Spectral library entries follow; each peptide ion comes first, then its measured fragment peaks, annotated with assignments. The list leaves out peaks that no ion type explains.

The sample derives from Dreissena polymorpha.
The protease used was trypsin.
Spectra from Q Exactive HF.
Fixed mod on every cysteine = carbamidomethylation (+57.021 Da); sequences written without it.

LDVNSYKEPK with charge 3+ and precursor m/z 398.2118
84.045 | 3.4% "Imm-E-H2O"
84.081 | 12.2% "Imm-K-NH3"
86.097 | 100.0% "Imm-L/I"
87.056 | 2.0% "Imm-N"
88.040 | 3.2% "Imm-D"
101.107 | 1.4% "Imm-K"
129.102 | 24.6% "y1-H2O"
130.086 | 5.2% "y1-NH3"
136.076 | 6.6% "Imm-Y"
147.113 | 12.3% "y1"
186.123 | 3.2% "int VN-CO"
187.108 | 52.4% "y3++"
201.123 | 5.5% "a2"
202.082 | 3.2% "int NS"
214.119 | 1.6% "int VN"
215.103 | 8.3% "int DV"
226.154 | 6.8% "y2-H2O"
229.118 | 4.0% "b2"
240.133 | 3.2% "int KE-H2O"
244.166 | 27.7% "y2"
258.144 | 3.2% "int KE"
292.166 | 1.9% "int YK"
329.146 | 1.6% "int DVN"
355.197 | 7.8% "y3-H2O"
365.146 | 3.3% "int NSY"
373.209 | 1.8% "y3"
376.201 | 1.9% "y6++"
379.195 | 1.5% "int SYK"
416.177 | 1.1% "int DVNS"
424.712 | 1.2% "y7-NH3++"
433.227 | 6.7% "y7++"
482.758 | 1.5% "y8++"
501.303 | 3.2% "y4"
508.240 | 5.1% "int SYKE"
540.266 | 1.3% "y9++"
664.366 | 3.6% "y5"
751.405 | 7.8% "y6"
848.413 | 3.8% "y7-NH3"
865.442 | 11.1% "y7"
Conf.: 0.99

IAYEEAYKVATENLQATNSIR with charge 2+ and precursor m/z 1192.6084
175.119 | 13.4% "y1"
185.128 | 3.0% "b2"
235.109 | 2.6% "int AY"
288.203 | 3.9% "y2"
292.166 | 2.8% "int YK"
293.113 | 10.0% "int YE"
312.119 | 2.5% "int EEA-H2O"
330.130 | 12.0% "int EEA"
364.152 | 5.1% "int AYE"
422.155 | 8.7% "int YEE"
477.235 | 3.7% "b4"
493.194 | 16.9% "int AYEE"
590.326 | 8.5% "y5"
606.277 | 4.2% "b5"
661.366 | 12.2% "y6"
677.312 | 20.1% "b6"
789.423 | 9.5% "y7"
840.375 | 8.8% "b7"
902.504 | 4.5% "y8"
954.483 | 3.2% "y17++"
968.474 | 4.9% "b8"
1016.546 | 20.5% "y9"
1049.541 | 10.5% "b9-H2O"
1067.538 | 27.9% "b9"
1138.581 | 10.3% "b10"
1145.591 | 15.8% "y10"
1183.603 | 7.2% "precursor-H2O++"
1246.633 | 34.8% "y11"
1317.674 | 100.0% "y12"
1416.744 | 67.2% "y13"
1544.832 | 40.9% "y14"
1707.899 | 29.2% "y15"
1778.916 | 11.8% "y16"
1907.970 | 3.9% "y17"
Conf.: 0.99

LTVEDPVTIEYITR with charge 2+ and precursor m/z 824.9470
136.076 | 8.9% "Imm-Y"
158.093 | 1.7% "y1-NH3"
173.129 | 12.1% "int TV-CO"
175.119 | 14.8% "y1"
183.113 | 5.4% "int TV-H2O"
185.093 | 1.5% "int DP-CO"
187.144 | 15.9% "a2"
197.129 | 26.8% "b2-H2O"
201.123 | 16.8% "int TV"
213.088 | 1.9% "int DP"
215.139 | 19.4% "b2"
229.118 | 9.4% "int VE"
245.076 | 3.4% "int ED"
259.141 | 1.9% "y2-NH3"
276.168 | 4.1% "y2"
280.166 | 4.9% "int PVT-H2O"
296.197 | 17.3% "b3-H2O"
298.175 | 4.2% "int PVT"
312.156 | 4.0% "int DPV"
330.167 | 4.4% "int TVE"
344.144 | 12.3% "int VED"
389.251 | 1.5% "y3"
443.252 | 1.7% "b4"
540.272 | 1.5% "b5-H2O"
546.310 | 1.9% "y9++"
552.320 | 10.2% "y4"
558.279 | 1.4% "b5"
681.359 | 12.1% "y5"
794.444 | 11.0% "y6"
895.489 | 24.4% "y7"
994.571 | 8.8% "y8"
1074.585 | 1.7% "y9-NH3"
1091.610 | 100.0% "y9"
1206.641 | 22.6% "y10"
1317.671 | 1.5% "y11-H2O"
1318.680 | 1.6% "y11-H2O iso1"
1335.678 | 21.5% "y11"
1434.736 | 6.9% "y12"
Conf.: 0.99

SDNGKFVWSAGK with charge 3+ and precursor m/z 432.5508
101.108 | 3.1% "Imm-K"
120.081 | 65.1% "Imm-F"
129.102 | 100.0% "y1-H2O"
130.086 | 25.2% "y1-NH3"
131.081 | 11.2% "int SA-CO"
141.067 | 2.7% "int SA-H2O"
147.113 | 55.2% "y1"
159.077 | 4.3% "int SA"
159.091 | 66.4% "Imm-W"
172.071 | 2.8% "int NG"
173.092 | 2.8% "y4-NH3++"
175.072 | 27.4% "a2"
186.123 | 36.7% "y2-H2O"
203.066 | 20.7% "b2"
204.134 | 55.6% "y2"
216.098 | 4.3% "int SAG"
266.134 | 4.3% "y5-NH3++"
275.171 | 36.9% "y3"
344.192 | 2.8% "y4-H2O"
362.204 | 54.2% "y4"
374.130 | 3.0% "b4"
548.282 | 39.4% "y5"
631.283 | 10.7% "b6-H2O"
647.351 | 14.6% "y6"
649.294 | 13.7% "b6"
794.417 | 20.7% "y7"
Conf.: 0.99

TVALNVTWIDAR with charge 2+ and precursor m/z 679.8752
143.117 | 2.5% "int VA-CO"
157.133 | 9.1% "int AL-CO"
158.092 | 2.9% "y1-NH3"
159.091 | 8.1% "Imm-W"
171.113 | 2.8% "int VA"
173.128 | 68.8% "a2"
175.119 | 18.3% "y1"
183.112 | 23.4% "b2-H2O"
185.128 | 8.9% "int AL"
201.123 | 100.0% "b2"
228.133 | 4.2% "int LN"
229.117 | 14.2% "int ID"
246.156 | 40.5% "y2"
272.160 | 31.3% "b3"
299.170 | 7.6% "int ALN"
361.182 | 2.6% "y3"
482.260 | 2.4% "b5-NH3"
660.348 | 13.4% "y5"
761.391 | 34.0% "y6"
860.458 | 12.4% "y7"
957.474 | 3.3% "y8-NH3"
974.506 | 31.1% "y8"
1087.585 | 16.5% "y9"
1158.635 | 22.4% "y10"
Conf.: 0.99